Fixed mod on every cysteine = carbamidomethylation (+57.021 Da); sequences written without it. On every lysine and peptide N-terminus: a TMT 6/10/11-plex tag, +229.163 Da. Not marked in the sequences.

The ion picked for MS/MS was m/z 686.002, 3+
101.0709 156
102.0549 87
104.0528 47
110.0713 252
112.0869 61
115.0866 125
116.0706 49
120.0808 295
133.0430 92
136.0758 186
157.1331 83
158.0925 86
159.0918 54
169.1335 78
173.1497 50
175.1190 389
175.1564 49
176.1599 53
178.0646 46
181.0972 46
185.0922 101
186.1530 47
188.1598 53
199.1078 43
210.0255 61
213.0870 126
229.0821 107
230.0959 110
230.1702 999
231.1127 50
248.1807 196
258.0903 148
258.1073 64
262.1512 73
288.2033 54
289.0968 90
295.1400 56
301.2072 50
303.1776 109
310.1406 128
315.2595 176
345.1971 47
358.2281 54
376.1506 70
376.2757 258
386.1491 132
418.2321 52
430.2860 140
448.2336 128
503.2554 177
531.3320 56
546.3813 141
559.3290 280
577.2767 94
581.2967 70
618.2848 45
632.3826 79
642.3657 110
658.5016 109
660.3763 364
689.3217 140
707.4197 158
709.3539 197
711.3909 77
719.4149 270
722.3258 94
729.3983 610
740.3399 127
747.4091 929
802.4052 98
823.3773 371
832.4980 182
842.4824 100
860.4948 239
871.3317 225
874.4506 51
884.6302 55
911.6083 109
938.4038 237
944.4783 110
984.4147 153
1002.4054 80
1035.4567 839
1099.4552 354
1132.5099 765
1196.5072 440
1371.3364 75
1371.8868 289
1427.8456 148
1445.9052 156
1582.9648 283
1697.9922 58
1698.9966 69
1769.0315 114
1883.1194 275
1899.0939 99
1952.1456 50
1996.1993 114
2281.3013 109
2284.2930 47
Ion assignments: 175.1190: y1 +R, 288.2033: y2 +L, 448.2336: y3 +C, 577.2767: y4 +E, 740.3399: y5 +Y, 1002.4054: y7 +DM[Oxidation], 1099.4552: y8 +P, 1196.5072: y9 +P, 430.2860: b2 +IS, 559.3290: b3 +E, 660.3763: b4 +T, 747.4091: b5 +S, 860.4948: b6 +L, 158.0925: y1-NH3, 722.3258: y5-H2O, 823.3773: y6-CH4SO, 938.4038: y7-CH4SO, 1035.4567: y8-CH4SO, 1132.5099: y9-CH4SO, 642.3657: b4-H2O, 729.3983: b5-H2O, 842.4824: b6-H2O, 315.2595: a1, 531.3320: a3, 632.3826: a4, 719.4149: a5, 832.4980: a6, 310.1406: internal PPD, 102.0549: imm E, 104.0528: imm M, 112.0869: imm R-NH3, 133.0430: imm C(cam), 136.0758: imm Y, 230.1702: intact tag
Potential peptides: {"ISETSLPPDM[Oxidation]YECLR": "confident"}
Mods: oxidation on M10 | Matched intensity: 56% | Bonds covered: 12 of 14 | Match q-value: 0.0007 | Source protein: Lumican (LUM, P51884) | Protein positions: 316-330 | Organism: Homo sapiens

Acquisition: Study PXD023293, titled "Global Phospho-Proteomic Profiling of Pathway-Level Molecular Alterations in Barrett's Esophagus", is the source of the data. Source organism: Homo sapiens. Conditions of this sample: material: esophageal biopsy; multiplexed: Barrett's esophagus, paired adjacent normal and non-Barrett's control biopsies. Enzymatic digestion was performed using trypsin. Analysis was carried out on Q Exactive HF-X. Fragment peaks have been charge-reduced to 1+ wherever their charge could be determined.